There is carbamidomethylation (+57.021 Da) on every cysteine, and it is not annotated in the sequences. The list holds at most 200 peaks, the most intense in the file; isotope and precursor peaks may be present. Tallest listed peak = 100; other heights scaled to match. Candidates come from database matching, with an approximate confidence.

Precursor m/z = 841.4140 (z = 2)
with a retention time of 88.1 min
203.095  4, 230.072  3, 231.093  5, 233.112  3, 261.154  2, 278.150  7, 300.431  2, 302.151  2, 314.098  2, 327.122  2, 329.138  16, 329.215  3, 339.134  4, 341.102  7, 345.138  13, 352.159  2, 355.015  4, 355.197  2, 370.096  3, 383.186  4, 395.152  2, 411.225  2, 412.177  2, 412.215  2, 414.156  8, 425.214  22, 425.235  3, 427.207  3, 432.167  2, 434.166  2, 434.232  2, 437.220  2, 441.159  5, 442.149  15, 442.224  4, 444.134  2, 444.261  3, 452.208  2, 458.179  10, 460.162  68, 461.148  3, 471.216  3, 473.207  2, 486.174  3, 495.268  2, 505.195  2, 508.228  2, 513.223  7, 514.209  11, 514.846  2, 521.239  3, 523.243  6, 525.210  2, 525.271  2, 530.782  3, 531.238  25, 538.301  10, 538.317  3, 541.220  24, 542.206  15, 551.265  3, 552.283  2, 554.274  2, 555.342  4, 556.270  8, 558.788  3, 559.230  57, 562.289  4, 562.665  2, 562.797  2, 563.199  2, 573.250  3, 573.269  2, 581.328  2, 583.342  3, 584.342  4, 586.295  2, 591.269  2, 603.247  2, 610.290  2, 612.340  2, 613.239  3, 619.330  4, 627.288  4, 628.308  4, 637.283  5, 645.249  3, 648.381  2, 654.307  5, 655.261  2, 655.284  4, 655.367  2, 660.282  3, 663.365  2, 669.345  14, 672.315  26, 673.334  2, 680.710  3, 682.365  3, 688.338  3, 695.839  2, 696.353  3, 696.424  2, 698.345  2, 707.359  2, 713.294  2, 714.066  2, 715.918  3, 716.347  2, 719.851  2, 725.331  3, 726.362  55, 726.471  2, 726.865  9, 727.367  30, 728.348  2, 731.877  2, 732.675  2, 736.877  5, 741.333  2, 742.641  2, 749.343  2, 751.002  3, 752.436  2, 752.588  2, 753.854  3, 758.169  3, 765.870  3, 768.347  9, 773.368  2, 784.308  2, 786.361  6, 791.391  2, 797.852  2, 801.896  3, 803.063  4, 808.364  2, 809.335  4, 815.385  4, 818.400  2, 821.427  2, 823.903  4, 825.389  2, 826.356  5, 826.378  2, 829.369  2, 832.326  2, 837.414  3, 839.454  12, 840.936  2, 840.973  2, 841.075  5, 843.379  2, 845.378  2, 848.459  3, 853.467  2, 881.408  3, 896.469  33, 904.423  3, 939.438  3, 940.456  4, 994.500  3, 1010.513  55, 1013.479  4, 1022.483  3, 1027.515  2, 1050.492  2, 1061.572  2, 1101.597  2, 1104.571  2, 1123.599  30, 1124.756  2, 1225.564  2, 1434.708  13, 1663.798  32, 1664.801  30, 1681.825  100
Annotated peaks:
* 278.150 = y2 +MK
* 425.214 = y3 +F
* 538.301 = y4 +L
* 669.345 = y5 +M
* 726.362 = y6 +G
* 839.454 = y7 +L
* 896.469 = y8 +G
* 1010.513 = y9 +N
* 1123.599 = y10 +L
* 562.289 = y10^2+
* 231.093 = b2 +TE
* 345.138 = b3 +N
* 460.162 = b4 +D
* 559.230 = b5 +V
* 672.315 = b6 +L
* 786.361 = b7 +N
* 843.379 = b8 +G
* 1013.479 = b10 +LG
* 1434.708 = y13-17
* 327.122 = b3-18
* 442.149 = b4-18
* 541.220 = b5-18
* 542.206 = b5-17
* 654.307 = b6-18
* 655.284 = b6-17
* 768.347 = b7-18
* 826.356 = b8-17
* 939.438 = b9-17
* 432.167 = a4
* 531.238 = a5
* 815.385 = a8
* 1681.825 = parent
* 302.151 = int LGM
* 442.224 = int NDVL
* 727.367 = y6 isotope
Proposed sequence: TENDVLNGLGMLFMK
Certainty: 99%
Modified residues: none
Precursor mass error: -4.8 ppm
Share of listed intensity explained: 59%
Bonds covered: 12 of 14
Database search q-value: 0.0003
Measured neutral mass: 1680.813 Da
Specificity: one end was not made by the enzyme
Order not fixed by the main ion series: T1-E2, M14-K15

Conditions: Proteolytic enzyme: trypsin.